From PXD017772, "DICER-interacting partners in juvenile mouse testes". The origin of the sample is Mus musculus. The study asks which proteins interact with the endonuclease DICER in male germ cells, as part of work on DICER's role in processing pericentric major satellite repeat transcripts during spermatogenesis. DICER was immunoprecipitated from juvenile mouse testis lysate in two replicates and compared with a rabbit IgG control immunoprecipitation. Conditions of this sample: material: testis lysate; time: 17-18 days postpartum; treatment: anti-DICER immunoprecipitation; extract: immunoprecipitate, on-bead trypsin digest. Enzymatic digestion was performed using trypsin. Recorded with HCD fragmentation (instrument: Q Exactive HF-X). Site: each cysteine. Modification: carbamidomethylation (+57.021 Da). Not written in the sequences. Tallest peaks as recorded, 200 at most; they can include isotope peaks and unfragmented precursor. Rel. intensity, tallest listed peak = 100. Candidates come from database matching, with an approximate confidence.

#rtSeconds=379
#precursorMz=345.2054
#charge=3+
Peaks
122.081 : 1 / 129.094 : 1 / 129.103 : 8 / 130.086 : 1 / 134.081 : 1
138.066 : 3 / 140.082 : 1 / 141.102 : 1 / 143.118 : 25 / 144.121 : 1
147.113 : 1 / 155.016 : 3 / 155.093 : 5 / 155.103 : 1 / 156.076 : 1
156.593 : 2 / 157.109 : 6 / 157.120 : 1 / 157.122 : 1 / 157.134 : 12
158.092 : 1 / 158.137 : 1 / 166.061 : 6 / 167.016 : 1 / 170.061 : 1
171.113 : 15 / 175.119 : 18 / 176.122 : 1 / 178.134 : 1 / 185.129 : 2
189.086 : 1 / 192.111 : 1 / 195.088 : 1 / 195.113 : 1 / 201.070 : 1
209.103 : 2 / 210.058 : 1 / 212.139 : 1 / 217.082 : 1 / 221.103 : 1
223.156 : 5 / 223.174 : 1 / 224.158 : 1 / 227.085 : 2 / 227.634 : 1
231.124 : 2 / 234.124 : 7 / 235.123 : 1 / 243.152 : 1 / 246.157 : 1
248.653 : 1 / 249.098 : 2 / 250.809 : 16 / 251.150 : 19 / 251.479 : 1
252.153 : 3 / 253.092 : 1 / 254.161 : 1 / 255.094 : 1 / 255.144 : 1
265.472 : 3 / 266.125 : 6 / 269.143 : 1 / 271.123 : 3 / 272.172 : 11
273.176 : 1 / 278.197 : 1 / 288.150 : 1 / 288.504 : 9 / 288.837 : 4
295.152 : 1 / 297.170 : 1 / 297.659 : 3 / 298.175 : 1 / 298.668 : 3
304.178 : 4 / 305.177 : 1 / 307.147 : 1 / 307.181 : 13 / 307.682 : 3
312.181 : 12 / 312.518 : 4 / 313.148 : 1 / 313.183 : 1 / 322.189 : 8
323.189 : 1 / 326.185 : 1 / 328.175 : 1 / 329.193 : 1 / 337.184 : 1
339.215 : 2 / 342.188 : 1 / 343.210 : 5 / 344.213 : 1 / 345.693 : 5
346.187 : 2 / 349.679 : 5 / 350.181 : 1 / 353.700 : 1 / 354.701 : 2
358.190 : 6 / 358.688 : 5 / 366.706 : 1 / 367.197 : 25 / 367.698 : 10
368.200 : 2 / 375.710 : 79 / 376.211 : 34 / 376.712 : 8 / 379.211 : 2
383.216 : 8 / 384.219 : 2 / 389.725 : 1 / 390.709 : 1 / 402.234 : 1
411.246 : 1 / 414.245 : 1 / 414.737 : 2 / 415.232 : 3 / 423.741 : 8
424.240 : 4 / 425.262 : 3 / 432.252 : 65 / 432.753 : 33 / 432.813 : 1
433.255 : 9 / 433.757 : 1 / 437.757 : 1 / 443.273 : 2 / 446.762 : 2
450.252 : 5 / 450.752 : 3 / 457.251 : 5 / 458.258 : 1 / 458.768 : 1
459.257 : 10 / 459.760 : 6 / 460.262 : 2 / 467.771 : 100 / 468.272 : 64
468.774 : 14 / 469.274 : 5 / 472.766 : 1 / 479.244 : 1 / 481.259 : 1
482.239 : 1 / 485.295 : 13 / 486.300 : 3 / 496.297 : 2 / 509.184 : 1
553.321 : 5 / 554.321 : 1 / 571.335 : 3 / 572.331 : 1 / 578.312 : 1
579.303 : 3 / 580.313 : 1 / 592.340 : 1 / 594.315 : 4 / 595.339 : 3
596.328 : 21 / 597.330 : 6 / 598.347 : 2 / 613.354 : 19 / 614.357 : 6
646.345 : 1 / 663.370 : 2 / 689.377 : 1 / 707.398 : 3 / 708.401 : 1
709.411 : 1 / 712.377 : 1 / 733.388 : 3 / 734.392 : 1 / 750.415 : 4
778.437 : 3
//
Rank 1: VALHQGRPR
ID confidence: 0.99
Lower-ranked matches: -
Elemental formula: C44H76N18O11
Calculated monoisotopic mass: 1032.5941 Da
Backbone bonds with an ion: 7 of 8
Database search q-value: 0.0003
Protein: Pre-mRNA-splicing factor SYF1 (Xab2, Q9DCD2)
Species: Mus musculus
Observed mass: 1032.594 Da
Order not fixed by the main ion series: G6-R7
Identified fragments: y1 175.119, y2 272.172, y4 485.295, y4 2+ 243.152, y5 613.354, y5 2+ 307.181, y6 750.415, y6 2+ 375.710, y6 3+ 250.809, y7 2+ 432.252, y7 3+ 288.504, y8 2+ 467.771, y8 3+ 312.181, b2 171.113, y1-H2O 157.109, y1-NH3 158.092, y2-H2O 254.161, y2-NH3 255.144, y3-NH3 411.246, y5-NH3 596.328, y5-NH3 2+ 298.668, y6-NH3 733.388, y6-NH3 2+ 367.197, y7-NH3 2+ 423.741, y8-NH3 2+ 459.257, a2 143.118, int(AL-CO) 157.134, int(AL) 185.129, int(LH-CO) 223.156, int(LH) 251.150, int(HQ) 266.125, int(ALH) 322.189, int(QGR) 342.188, int(LHQ) 379.211, int(HQGR) 479.244, a2 iso1 144.121, int(AL-CO) iso1 158.137, y1 iso1 176.122, int(LH-CO) iso1 224.158, int(LH) iso1 252.153, y2 iso1 273.176, y7 3+ iso1 288.837, y5 2+ iso1 307.682, y8 3+ iso1 312.518, int(ALH) iso1 323.189, y6-NH3 2+ iso1 367.698, y6-NH3 2+ iso2 368.200, y6 2+ iso1 376.211, y6 2+ iso2 376.712, y7-NH3 2+ iso1 424.240, y7 2+ iso1 432.753, y7 2+ iso2 433.255, y7 2+ iso3 433.757, y8-NH3 2+ iso1 459.760, y8-NH3 2+ iso2 460.262, y8 2+ iso1 468.272, y8 2+ iso2 468.774, y8 2+ iso3 469.274, y4 iso1 486.300, y5-NH3 iso1 597.330, y5 iso1 614.357, y6-NH3 iso1 734.392